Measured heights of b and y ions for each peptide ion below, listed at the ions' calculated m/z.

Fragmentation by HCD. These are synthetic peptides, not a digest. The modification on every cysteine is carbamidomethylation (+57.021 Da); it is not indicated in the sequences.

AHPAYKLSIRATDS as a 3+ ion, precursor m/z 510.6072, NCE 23
106.05[13] y1
209.10[471] b2
221.08[6] y2
306.16[2] b3
322.12[1] y3
334.68[5] b6++
375.19[2] y7++
377.19[2] b4
391.22[19] b7++
393.16[2] y4
431.74[16] y8++
434.74[3] b8++
491.28[2] b9++
495.78[4] y9++
540.26[11] b5
549.26[7] y5
569.33[3] b10++
577.31[10] y10++
604.85[1] b11++
612.83[11] y11++
655.37[6] b12++
661.36[1000] y12++
668.35[13] b6
712.89[14] b13++
729.89[2] y13++
749.38[33] y7
862.46[15] y8
990.56[3] y9
1153.62[2] y10

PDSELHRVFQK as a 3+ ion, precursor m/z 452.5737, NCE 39
147.11[1000] y1
213.09[880] b2
275.17[178] y2
300.12[338] b3
340.16[50] b6++
407.74[364] y6++
418.21[775] b7++
422.24[246] y3
429.16[224] b4
464.28[321] y7++
467.74[238] b8++
521.31[148] y4
528.80[67] y8++
542.25[55] b5
572.32[361] y9++
629.83[298] y10++
677.41[438] y5
814.47[865] y6
835.41[91] b7
927.55[409] y7
1056.59[99] y8

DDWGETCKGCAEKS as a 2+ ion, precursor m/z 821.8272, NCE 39
106.05[119] y1
231.06[364] b2
234.14[1000] y2
363.19[240] y3
417.14[298] b3
434.22[198] y4
474.16[593] b4
594.26[180] y5
603.20[143] b5
651.28[541] y6
704.25[155] b6
779.37[235] y7
939.40[249] y8
1040.45[333] y9
1226.51[309] y11

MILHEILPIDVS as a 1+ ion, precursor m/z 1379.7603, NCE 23
495.27[35] b4
530.28[29] y5
624.32[116] b5
643.37[23] y6
737.40[327] b6
850.49[1000] b7
1022.55[39] y9
1060.62[131] b9
1175.65[154] b10
1274.72[366] b11

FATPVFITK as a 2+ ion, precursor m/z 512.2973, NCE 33
147.11[156] y1
219.11[1000] b2
248.16[293] y2
304.19[5] y5++
320.16[171] b3
352.72[592] y6++
361.24[212] y3
403.24[130] y7++
508.31[462] y4
516.28[41] b5
607.38[257] y5
704.43[910] y6
805.48[364] y7
876.52[131] y8

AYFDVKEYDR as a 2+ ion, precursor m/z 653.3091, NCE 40
175.12[1000] y1
235.11[719] b2
290.15[104] y2
355.68[188] y5++
382.18[47] b3
405.21[145] y6++
453.21[500] y3
462.72[70] y7++
497.20[88] b4
536.26[118] y8++
582.25[749] y4
617.79[36] y9++
710.35[928] y5
809.42[783] y6
924.44[664] y7
1071.51[540] y8
1234.57[16] y9

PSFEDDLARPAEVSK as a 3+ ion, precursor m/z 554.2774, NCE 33
147.11[242] y1
185.09[261] b2
234.14[324] y2
332.16[21] b3
333.21[104] y3
429.25[20] y8++
461.20[34] b4
462.26[21] y4
485.79[154] y9++
516.24[37] b9++
543.30[129] y10++
576.23[31] b5
600.29[37] b11++
600.81[143] y11++
630.35[117] y6
664.81[143] b12++
665.34[281] y12++
691.26[53] b6
714.34[45] b13++
738.87[576] y13++
757.86[20] b14++
782.39[1000] y14++
786.45[39] y7
857.48[53] y8
970.57[40] y9
1031.48[17] b9
1085.59[21] y10
1200.62[68] y11
1328.61[18] b12
1329.66[51] y12

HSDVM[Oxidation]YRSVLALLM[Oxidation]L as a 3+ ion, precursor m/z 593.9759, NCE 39
132.10[127] y1
225.10[208] b2
279.14[262] y2
340.13[57] b3
392.22[26] y3
439.19[42] b4
453.20[16] b7++
496.72[71] b8++
546.25[273] b9++
586.23[12] b5
602.79[528] b10++
638.31[1000] b11++
694.85[209] b12++
1091.49[19] b9
1204.58[14] b10
1275.61[80] b11
1388.70[30] b12

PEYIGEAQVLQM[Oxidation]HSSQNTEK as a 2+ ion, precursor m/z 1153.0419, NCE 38
147.11[21] y1
227.10[1000] b2
377.20[66] y3
390.17[900] b3
491.25[72] y4
503.25[110] b4
619.30[21] y5
689.31[108] b6
706.34[118] y6
760.35[87] b7
793.37[218] y7
888.41[74] b8
930.43[187] y8
987.48[26] b9
1077.46[30] y9
1318.61[25] y11